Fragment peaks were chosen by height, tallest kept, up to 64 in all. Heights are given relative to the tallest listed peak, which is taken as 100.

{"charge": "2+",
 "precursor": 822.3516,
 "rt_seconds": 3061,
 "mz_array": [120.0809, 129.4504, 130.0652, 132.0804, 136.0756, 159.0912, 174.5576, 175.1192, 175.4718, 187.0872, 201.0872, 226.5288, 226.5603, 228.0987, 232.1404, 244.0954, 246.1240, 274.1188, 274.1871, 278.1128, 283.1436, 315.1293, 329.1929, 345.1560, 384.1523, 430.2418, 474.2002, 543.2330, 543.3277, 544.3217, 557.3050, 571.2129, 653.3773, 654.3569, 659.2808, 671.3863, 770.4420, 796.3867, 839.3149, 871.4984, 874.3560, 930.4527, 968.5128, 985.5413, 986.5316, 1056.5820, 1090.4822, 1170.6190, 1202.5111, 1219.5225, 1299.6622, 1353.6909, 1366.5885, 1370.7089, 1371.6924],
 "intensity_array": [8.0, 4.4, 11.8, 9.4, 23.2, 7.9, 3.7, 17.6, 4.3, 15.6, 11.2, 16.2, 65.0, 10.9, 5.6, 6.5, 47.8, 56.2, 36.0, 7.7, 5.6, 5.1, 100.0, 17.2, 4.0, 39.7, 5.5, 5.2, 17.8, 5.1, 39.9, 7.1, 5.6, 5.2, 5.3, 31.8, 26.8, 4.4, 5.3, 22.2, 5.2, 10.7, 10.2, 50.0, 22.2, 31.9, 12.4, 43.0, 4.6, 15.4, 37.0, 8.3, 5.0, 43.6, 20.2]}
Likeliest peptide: GGYFEC(cam)C(cam)NVPADVR 99%
Modified residues: carbamidomethylation on C6 and carbamidomethylation on C7
Formula: C69H102N20O23S2
Precursor error: +1.1 ppm
Intensity explained: 17%
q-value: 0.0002
Fragment annotation:
m/z 120.0809: Imm-F
m/z 136.0756: Imm-Y
m/z 175.1192: y1
m/z 274.1871: y2
m/z 278.1128: b3
m/z 557.3050: y5
m/z 930.4527: y8
m/z 1090.4822: y9
m/z 1219.5225: y10
m/z 1366.5885: y11
Looks chimeric with: SWAENANTVQLTPGR, 2+, precursor 822.41. Ions: y2 232.1404, b2 274.1188, y3 329.1929, b3 345.1560, y4 430.2418, b4 474.2002, y5 543.3277, b6 659.2808, y6 671.3863, y8 871.4984, y9 985.5413, y10 1056.5820, y11 1170.6190, y12 1299.6622, y13 1370.7089

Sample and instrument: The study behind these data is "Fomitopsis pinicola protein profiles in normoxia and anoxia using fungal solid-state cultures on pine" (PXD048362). Origin (species): Fomitopsis pinicola. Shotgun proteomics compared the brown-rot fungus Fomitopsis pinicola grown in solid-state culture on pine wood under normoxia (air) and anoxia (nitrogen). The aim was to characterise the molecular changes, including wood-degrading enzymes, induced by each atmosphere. The digestion used trypsin. Acquisition was done on Orbitrap Exploris 480.